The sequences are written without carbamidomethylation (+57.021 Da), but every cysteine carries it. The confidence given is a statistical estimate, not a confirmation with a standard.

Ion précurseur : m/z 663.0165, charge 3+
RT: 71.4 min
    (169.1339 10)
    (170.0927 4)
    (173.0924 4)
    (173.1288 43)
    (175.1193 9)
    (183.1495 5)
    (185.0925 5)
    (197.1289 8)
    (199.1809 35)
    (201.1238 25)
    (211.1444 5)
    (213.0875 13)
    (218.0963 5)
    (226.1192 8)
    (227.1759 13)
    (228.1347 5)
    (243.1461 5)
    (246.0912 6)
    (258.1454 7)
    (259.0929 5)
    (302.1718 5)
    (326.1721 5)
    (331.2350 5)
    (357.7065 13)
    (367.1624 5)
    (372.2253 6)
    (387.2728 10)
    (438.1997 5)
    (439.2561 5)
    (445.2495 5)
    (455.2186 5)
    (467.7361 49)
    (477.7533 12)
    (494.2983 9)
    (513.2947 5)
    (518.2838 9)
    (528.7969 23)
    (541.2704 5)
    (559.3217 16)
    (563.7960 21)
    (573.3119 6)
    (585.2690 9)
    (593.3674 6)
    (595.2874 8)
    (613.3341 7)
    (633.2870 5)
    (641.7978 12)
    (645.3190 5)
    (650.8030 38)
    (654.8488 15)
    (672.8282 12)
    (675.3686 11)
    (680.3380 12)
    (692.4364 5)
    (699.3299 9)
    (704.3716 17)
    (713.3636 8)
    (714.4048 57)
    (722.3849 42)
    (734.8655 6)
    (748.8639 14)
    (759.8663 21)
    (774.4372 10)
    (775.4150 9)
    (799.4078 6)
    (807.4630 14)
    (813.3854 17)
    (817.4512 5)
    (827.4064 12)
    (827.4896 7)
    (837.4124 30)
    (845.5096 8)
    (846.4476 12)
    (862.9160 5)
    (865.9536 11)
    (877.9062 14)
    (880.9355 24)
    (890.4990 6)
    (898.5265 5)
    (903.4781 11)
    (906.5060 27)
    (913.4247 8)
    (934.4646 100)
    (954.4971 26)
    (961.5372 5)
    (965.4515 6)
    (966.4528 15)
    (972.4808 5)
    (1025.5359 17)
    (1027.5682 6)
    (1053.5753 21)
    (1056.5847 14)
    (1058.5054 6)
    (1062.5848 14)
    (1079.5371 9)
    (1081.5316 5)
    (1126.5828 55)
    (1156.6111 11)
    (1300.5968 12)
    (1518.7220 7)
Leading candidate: LINKPGPDAFPDYGDVLR
Estimated confidence: secure, 99%
Not ruled out: n/a
Modified residues: none
Elemental formula: C91H139N23O27
Error: +3.3 ppm
Matched intensity: 35%
Bonds covered: 9 of 17
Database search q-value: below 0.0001
Measured neutral mass: 1986.028 Da
Fragment annotation:
  175.1193 y1
  199.1809 a2
  227.1759 b2
  367.1624 PGPD internal
  387.2728 y3
  438.1997 PGPDA internal
  467.7361 y8^2+
  518.2838 b10-H2O^2+
  541.2704 y9^2+
  559.3217 y5
  585.2690 PGPDAF internal
  704.3716 y6-H2O
  722.3849 y6
  734.8655 b14-NH3^2+
  759.8663 y14^2+
  817.4512 b8-H2O
  837.4124 y7
  880.9355 y16^2+
  906.5060 b9
  934.4646 y8
  1053.5753 b10
  1081.5316 y9
  1518.7220 y14
Likely also present: TVTAM[Oxidation]DVVYALK, 2+, precursor 663.85. Ions: b2 201.1238, b3 302.1718, y3 331.2350, y4 494.2983, y5 593.3674, y6 692.4364, y7 807.4630, y8 954.4971, y9 1025.5359, y10 1126.5828

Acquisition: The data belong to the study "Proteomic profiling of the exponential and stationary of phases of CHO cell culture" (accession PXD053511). Sampled organism(s): Cricetulus griseus. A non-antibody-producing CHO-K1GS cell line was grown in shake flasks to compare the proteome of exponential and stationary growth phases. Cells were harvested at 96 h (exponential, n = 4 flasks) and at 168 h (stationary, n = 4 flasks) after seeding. Sample details: strain: CHO-K1GS (non-antibody producing); material: cell pellet; medium: CD FortiCHO with 4 mM L-glutamine; treatment: cycloheximide before harvest; dose: 100 µg/ml for 5 min; time: 96 h (exponential phase). Enzymatic digestion was performed using trypsin. Note that the data were acquired on Orbitrap Eclipse with HCD fragmentation.